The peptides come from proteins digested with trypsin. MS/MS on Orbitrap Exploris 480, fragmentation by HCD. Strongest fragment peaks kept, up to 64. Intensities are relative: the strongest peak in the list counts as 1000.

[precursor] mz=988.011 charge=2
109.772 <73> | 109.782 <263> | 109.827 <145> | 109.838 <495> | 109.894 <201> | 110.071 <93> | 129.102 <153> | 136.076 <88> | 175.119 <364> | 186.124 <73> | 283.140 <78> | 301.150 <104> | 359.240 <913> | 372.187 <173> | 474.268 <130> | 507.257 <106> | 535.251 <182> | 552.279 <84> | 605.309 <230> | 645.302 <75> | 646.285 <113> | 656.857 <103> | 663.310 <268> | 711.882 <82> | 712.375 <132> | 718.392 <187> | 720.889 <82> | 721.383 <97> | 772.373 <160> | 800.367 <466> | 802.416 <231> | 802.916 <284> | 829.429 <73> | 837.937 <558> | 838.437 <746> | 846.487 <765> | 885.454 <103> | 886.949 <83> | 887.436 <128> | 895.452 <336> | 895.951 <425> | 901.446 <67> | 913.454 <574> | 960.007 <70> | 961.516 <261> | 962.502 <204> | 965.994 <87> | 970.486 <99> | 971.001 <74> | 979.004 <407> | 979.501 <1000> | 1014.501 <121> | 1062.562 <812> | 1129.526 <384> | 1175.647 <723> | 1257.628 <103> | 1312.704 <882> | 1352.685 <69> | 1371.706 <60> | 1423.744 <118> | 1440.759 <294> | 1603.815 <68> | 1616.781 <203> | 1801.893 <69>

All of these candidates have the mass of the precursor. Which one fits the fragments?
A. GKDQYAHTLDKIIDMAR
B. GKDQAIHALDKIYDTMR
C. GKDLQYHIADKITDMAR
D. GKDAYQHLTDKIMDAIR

D - GKDAYQHLTDKIMDAIR. Per candidate, the matched b and y ions number 17 for A, 5 for B, 5 for C and 28 for D.

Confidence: high
Peak identities: immonium H 110.07; immonium Y 136.08; y1 175.12; b2 186.12; b3-18 283.14; b3 301.15; y3 359.24; b4 372.19; y4 474.27; a5 507.26; b5 535.25; y5 605.31; b6-18 645.30; b6-17 646.29; y11^2+ 656.86; b6 663.31; y12-18^2+ 711.88; y12-17^2+ 712.38; y6 718.39; y12^2+ 720.89; a7 772.37; b7 800.37; y13^2+ 802.42; y13^2+ isotope 802.92; y14-17^2+ 829.43; y14^2+ 837.94; y14^2+ isotope 838.44; y7 846.49; a8 885.45; y15^2+ 895.45; y15^2+ isotope 895.95; b8 913.45; y8 961.52; precursor-18^2+ 979.00; precursor-17^2+ 979.50; b9 1014.50; y9 1062.56; b10 1129.53; y10 1175.65; b11 1257.63; y11 1312.70; b12-18 1352.69; y12-17 1423.74; y12 1440.76; y13 1603.82; b14 1616.78